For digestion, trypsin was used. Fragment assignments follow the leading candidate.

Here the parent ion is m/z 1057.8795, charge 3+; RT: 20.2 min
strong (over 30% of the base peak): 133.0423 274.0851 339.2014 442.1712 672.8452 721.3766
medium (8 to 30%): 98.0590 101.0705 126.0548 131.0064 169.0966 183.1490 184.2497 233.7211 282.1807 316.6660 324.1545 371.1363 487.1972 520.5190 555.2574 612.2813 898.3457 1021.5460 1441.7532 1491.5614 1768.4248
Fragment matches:
1021.5460,y8
672.8452,y11++
1441.7532,y12
721.3766,y12++
274.0851,b2
371.1363,b3
442.1712,b4
555.2574,b5
612.2813,b6
169.0966,int. PA
282.1807,int. PAL
324.1545,int. PEP
339.2014,int. LQP
101.0705,Imm-Q
133.0423,Imm-C(cam)
Ranking:
* [Acetyl]-AC[Carbamidomethyl]PALGLEALQPLQPEPPPEPAFSEAQK[iTRAQ4plex]: probable
Modified residues: acetylation on the N-terminus, carbamidomethylation on C2 and an iTRAQ 4-plex tag on K28
Formula: C140[13C]3H223N34[15N]O44S
Theoretical neutral mass: 3170.6080 Da
Precursor error: +2.7 ppm
Share of listed intensity explained: 79%
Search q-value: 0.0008
Measured neutral mass: 3170.617 Da